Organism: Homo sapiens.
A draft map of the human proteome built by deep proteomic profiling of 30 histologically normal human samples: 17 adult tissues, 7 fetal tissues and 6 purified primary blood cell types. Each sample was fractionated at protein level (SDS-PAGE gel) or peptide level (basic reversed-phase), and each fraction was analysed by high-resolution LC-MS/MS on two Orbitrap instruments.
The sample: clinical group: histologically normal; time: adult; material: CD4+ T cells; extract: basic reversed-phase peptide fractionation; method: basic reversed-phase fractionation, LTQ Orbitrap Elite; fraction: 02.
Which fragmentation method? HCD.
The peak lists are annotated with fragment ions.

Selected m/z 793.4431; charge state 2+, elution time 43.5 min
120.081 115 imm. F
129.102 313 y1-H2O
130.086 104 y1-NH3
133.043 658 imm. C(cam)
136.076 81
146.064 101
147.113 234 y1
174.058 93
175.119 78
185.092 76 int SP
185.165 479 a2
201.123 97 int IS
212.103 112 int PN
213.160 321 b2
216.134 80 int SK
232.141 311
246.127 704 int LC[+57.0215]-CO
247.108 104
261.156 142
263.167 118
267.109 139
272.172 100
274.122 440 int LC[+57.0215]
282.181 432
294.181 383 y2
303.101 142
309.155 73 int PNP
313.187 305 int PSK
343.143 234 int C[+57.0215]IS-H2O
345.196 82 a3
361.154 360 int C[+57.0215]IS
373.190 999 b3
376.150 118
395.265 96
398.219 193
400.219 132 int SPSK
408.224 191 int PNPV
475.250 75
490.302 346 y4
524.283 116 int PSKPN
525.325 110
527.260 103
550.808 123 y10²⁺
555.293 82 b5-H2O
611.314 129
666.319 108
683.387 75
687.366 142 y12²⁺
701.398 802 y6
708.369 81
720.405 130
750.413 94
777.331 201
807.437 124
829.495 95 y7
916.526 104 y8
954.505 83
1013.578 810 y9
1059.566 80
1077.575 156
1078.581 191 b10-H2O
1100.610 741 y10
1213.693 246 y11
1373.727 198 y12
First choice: VLC[+57.0215]ISPSKPNPVFK [very high]
PTMs: carbamidomethylation on C3; Explained intensity: 73%; Protein: Nuclear respiratory factor 1 (NRF1, Q16656); Position in protein: 132-145; Order not fixed by the main ion series: V1-L2, P9-N10, P11-V12